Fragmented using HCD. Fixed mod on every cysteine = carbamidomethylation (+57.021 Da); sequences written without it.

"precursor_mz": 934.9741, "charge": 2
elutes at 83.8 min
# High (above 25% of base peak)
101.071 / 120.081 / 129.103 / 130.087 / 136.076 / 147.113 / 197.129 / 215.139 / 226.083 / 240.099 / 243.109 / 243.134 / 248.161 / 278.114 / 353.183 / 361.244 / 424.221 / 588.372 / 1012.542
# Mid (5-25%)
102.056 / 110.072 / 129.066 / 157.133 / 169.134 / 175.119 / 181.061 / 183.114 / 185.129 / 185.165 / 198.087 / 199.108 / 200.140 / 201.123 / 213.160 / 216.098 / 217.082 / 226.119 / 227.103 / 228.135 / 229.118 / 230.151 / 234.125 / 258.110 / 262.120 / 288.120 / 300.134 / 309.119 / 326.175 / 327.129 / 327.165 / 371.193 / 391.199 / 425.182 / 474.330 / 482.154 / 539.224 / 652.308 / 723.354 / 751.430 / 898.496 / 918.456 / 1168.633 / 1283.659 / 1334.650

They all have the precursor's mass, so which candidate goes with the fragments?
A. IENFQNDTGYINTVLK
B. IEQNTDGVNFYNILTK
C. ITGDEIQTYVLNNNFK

Select B (IEQNTDGVNFYNILTK).

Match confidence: very strong, 99%
Peak identities:
353.18	b(3)-H2O+
101.07	imm Q
215.14	a(2)+
248.16	y(2)+
147.11	y(1)+
129.10	y(1)-H2O+
243.13	b(2)+
361.24	y(3)+
120.08	imm F
240.10	internal EQ-H2O
588.37	y(5)+
136.08	imm Y
1012.54	y(8)+
243.11	internal QN
130.09	y(1)-NH3+
278.11	internal YN
371.19	b(3)+
425.18	internal NFY
228.14	internal NI
262.12	internal NF
474.33	y(4)+
751.43	y(6)+
258.11	internal EQ
102.06	imm E
216.10	internal NT
198.09	internal NT-H2O
1168.63	y(10)+
391.20	internal YNI
1283.66	y(11)+
217.08	internal TD
898.50	y(7)+
200.14	internal NI-CO
230.15	y(2)-H2O+
539.22	internal NFYN
234.13	internal NF-CO